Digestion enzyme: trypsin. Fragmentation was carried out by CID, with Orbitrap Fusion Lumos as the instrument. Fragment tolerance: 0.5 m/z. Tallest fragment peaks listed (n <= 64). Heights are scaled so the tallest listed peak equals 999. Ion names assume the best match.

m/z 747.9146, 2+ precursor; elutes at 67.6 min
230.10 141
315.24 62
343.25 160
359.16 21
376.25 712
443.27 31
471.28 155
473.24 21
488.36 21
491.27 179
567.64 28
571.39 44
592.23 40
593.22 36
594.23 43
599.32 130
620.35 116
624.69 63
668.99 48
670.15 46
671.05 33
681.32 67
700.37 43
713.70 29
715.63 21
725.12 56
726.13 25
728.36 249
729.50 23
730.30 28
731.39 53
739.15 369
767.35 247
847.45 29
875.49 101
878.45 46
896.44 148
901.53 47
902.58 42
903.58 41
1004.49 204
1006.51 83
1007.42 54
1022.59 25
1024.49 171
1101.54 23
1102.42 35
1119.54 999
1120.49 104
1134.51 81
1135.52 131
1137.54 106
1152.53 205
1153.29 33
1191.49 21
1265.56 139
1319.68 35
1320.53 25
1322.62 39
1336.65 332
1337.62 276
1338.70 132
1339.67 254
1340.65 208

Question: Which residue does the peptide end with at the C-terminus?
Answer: Lysine [K].

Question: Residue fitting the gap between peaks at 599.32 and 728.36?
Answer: A difference of 129.04 is observed; it matches glutamate (E), residue mass 129.04.

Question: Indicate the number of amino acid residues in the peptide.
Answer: It has 8 residues.

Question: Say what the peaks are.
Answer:
376.25 y1
491.27 y2
620.35 y3
767.35 y4
896.44 y5
1024.49 y6
1152.53 y7
343.25 b1
471.28 b2
599.32 b3
728.36 b4
875.49 b5
1004.49 b6
1119.54 b7
359.16 y1-NH3
473.24 y2-H2O
878.45 y5-H2O
1006.51 y6-H2O
1134.51 y7-H2O
1135.52 y7-NH3
1101.54 b7-H2O
1102.42 b7-NH3
315.24 a1
443.27 a2
571.39 a3
700.37 a4
847.45 a5
739.15 p-H2O++
729.50 b4 13C
1120.49 b7 13C

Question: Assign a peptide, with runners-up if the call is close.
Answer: (tmt)-LQQEFEDK(tmt) (0.99)

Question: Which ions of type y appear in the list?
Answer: y1, y2, y3, y4, y5, y6 and y7.

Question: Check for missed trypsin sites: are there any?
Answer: It has none.

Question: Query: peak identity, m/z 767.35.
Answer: The peak at m/z 767.35 belongs to y4, i.e. the last 4 residues (FEDK), charge 1+.